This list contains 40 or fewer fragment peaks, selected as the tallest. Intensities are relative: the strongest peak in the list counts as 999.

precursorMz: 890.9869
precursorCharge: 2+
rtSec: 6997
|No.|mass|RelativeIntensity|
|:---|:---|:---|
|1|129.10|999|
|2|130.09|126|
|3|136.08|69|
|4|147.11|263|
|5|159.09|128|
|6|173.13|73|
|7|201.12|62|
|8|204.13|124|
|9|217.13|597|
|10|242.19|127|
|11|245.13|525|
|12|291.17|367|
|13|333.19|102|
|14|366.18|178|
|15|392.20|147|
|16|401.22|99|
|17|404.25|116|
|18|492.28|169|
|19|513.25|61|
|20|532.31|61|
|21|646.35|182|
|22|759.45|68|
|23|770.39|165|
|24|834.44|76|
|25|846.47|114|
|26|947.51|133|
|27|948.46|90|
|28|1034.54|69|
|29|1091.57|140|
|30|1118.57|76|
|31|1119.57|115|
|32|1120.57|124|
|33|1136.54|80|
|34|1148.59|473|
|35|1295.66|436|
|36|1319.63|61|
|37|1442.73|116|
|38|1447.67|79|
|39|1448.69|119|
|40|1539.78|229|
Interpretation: LKPFFGGSTSINQISGK
Certainty: firm
Modified residues: none
Elemental formula: C81H129N21O24
Monoisotopic mass: 1779.9519 Da
Precursor error: +4.1 ppm
Share of listed intensity explained: 75%
Protein match: Oxysterol-binding protein-related protein 5 (OSBPL5, Q9H0X9)
Position in protein: 572-588
Protein's organism: Homo sapiens
Neutral mass: 1779.959 Da
Order not fixed by the main ion series: L1-K2, S8-T9, S10-I11
Assignments:
129.10 y1-H2O
130.09 y1-NH3
147.11 y1
173.13 internal SI-CO
201.12 internal SI
204.13 y2
217.13 internal PF-CO
242.19 b2
245.13 internal PF
291.17 y3
392.20 internal PFF
404.25 y4
532.31 y5
646.35 y6
770.39 y15 2+
846.47 y8
1034.54 y10
1091.57 y11
1148.59 y12
1295.66 y13
1442.73 y14
1539.78 y15

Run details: The sample was obtained from Homo sapiens. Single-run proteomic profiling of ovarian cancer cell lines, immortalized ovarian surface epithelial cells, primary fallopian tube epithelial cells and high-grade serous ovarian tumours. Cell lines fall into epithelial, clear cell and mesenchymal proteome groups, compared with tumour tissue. Recorded for this sample: material: cell line; strain: OVCAR5. Enzyme used for proteolysis: trypsin. The technique used to fragment the peptides was HCD.